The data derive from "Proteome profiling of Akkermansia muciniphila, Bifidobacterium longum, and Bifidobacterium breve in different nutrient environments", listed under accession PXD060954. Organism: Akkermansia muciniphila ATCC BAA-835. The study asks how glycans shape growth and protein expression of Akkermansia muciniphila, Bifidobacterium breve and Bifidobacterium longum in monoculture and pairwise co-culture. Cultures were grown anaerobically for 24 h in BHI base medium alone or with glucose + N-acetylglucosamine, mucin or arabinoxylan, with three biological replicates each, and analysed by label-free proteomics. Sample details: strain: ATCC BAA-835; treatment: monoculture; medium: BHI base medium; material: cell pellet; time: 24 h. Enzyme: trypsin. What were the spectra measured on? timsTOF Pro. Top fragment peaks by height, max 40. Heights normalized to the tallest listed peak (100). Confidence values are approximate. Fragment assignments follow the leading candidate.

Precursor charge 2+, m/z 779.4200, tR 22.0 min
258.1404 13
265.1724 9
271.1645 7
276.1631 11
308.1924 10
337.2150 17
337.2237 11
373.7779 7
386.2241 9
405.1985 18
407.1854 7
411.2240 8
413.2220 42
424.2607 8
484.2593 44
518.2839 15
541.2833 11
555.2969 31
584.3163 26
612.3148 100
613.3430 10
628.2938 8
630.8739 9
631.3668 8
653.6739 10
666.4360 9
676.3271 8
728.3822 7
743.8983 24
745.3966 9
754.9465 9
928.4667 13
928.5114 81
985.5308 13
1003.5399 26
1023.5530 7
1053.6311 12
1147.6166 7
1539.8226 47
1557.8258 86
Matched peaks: y3 at 405.1985, b4 at 413.2220, b5 at 484.2593, y4 at 518.2839, int. PIMAAG at 541.2833, b6 at 555.2969, b7 at 612.3148, y5 at 631.3668, y13^2+ at 743.8983, y7-H2O at 928.5114, y8-H2O at 985.5308, y8 at 1003.5399, precursor at 1557.8258
Suggested sequence: APIMAAGW[Oxidation]ILIEEK (70%)
Neutral mass: 1556.825 Da